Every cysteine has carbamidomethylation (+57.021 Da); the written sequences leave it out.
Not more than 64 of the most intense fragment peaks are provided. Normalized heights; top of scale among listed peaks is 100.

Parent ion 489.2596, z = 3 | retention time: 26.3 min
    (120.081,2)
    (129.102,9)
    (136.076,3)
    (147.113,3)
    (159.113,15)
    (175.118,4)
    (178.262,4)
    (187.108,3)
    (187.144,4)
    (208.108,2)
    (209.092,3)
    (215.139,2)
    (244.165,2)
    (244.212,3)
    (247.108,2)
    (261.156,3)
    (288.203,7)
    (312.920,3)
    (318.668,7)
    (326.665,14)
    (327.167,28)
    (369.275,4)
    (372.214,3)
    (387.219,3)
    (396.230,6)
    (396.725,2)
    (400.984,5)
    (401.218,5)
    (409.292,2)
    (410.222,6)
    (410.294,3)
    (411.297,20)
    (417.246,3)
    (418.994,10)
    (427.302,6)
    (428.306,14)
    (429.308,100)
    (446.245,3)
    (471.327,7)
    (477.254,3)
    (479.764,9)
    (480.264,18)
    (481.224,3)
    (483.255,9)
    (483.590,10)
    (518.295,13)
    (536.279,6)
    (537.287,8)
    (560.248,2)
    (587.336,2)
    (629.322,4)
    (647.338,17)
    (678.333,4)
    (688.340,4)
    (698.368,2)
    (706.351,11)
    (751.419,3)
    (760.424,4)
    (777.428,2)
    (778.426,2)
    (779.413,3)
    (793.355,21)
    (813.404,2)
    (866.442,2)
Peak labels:
175.118: y1 +R
288.203: y2 +L
417.246: y3 +E
518.295: y4 +T
647.338: y5 +E
760.424: y6 +I
587.336: y9^2 +REK
446.245: y10^3 +Y
706.351: b5
410.222: b6^2 +I
629.322: y5-18
560.248: b4-18
688.340: b5-18
401.218: b6-18^2
483.255: prec-18^3
483.590: prec-17^3
136.076: imm Y
Peptide call: EYREKIETELR
Estimated confidence: 99%
Modifications: none
Formula: C63H104N18O22
Theoretical neutral mass: 1464.7573 Da
Mass error: -0.2 ppm
Explained intensity: 22%
Bonds covered: 8 of 10
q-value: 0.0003
Measured neutral mass: 1464.757 Da
Residues the ladder does not order: R3-K5

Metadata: Source species: Mus musculus. Recorded for this sample: material: brain; time: adult; extract: 80S ribosome (monosome) proteins. Digestion enzyme: trypsin. Fragmentation was carried out by HCD, with Orbitrap Fusion Lumos as the instrument.